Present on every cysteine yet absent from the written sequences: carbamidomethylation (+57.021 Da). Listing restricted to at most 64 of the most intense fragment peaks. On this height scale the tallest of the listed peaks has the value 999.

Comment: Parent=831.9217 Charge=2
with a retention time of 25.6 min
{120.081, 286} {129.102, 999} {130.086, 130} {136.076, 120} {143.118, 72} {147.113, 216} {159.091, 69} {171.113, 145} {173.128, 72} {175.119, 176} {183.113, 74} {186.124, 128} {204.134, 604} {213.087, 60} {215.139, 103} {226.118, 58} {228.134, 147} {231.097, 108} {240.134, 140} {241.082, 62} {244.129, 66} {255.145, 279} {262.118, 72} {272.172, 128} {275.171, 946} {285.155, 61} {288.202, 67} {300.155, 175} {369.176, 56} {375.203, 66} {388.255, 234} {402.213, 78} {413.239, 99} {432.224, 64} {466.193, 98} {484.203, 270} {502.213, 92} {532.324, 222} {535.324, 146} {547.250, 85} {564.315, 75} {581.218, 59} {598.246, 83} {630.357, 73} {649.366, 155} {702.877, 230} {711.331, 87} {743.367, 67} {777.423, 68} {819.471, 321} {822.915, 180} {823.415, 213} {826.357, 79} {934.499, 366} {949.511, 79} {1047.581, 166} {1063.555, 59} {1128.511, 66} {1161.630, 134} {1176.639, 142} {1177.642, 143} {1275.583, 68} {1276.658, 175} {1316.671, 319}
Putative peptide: EEKDNLDGLNFIAGK, probability 99%
Mods: none
Elemental formula: C72H115N19O26
Calculated mass: 1661.8261 Da
Error: +1.7 ppm
Intensity explained: 70%
Bonds covered: 12 of 14
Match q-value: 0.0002
Protein: Glucose-6-phosphate isomerase (pgi, A3DBX9)
Organism: Acetivibrio thermocellus
Observed mass: 1661.829 Da
Peak annotations:
- 120.08: F immonium
- 129.10: y1-H2O
- 130.09: y1-NH3
- 143.12: int(GL-CO)
- 147.11: y1
- 171.11: int(GL)
- 186.12: y2-H2O
- 204.13: y2
- 228.13: int(NL)
- 231.10: a2
- 241.08: b2-H2O
- 244.13: int(KD)
- 262.12: int(NF)
- 275.17: y3
- 285.16: int(GLN)
- 369.18: b3-H2O
- 375.20: int(LNF)
- 388.26: y4
- 432.22: int(GLNF)
- 484.20: b4-H2O
- 502.21: b4
- 535.32: y5
- 598.25: b5-H2O
- 649.37: y6
- 702.88: y13++
- 711.33: b6-H2O
- 819.47: y8
- 822.92: precursor-H2O++
- 823.42: precursor-H2O++ 13C
- 826.36: b7-H2O
- 934.50: y9
- 1047.58: y10
- 1128.51: b10
- 1161.63: y11
- 1275.58: b11
- 1276.66: y12

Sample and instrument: The sample: organism: SEM1b microbial consortium (Ruminiclostridium thermocellum, Coprothermobacter proteolyticus, Methanothermobacter thermautotrophicus and others); material: cells from culture; medium: spruce cellulose medium; time: 13 h. Digest: trypsin. MS instrument: Q Exactive | fragmentation: HCD.